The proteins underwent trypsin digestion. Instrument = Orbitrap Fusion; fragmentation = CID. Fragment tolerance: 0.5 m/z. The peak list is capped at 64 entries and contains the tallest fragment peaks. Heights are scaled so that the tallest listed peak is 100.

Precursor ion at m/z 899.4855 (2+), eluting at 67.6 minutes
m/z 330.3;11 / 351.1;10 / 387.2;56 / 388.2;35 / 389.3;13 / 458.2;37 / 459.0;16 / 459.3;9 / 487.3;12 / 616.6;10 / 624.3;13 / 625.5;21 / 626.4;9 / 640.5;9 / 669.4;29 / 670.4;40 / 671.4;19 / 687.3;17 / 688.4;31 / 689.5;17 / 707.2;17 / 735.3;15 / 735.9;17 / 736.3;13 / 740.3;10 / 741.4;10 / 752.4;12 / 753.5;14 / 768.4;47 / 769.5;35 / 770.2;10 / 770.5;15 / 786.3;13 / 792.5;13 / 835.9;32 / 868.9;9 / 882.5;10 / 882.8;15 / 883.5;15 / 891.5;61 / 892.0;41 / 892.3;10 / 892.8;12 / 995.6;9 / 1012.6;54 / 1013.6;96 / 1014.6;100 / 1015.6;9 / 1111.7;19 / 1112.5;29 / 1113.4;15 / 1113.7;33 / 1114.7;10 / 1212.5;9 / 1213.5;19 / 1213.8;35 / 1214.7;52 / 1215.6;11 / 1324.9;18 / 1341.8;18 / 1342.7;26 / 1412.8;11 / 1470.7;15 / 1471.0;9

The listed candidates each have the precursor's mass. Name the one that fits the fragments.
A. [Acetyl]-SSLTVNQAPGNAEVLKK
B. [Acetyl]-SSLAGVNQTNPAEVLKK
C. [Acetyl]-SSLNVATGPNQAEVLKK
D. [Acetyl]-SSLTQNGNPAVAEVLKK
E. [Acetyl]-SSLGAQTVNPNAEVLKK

E

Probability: 99%
Marked peaks: 487.3 y4 | 616.6 y5 | 1012.6 y9 | 1111.7 y10 | 330.3 b3 | 387.2 b4 | 458.2 b5 | 687.3 b7 | 786.3 b8 | 669.4 b7-H2O | 768.4 b8-H2O | 882.5 b9-H2O | 883.5 b9-NH3 | 670.4 b7-NH3 or y6-NH3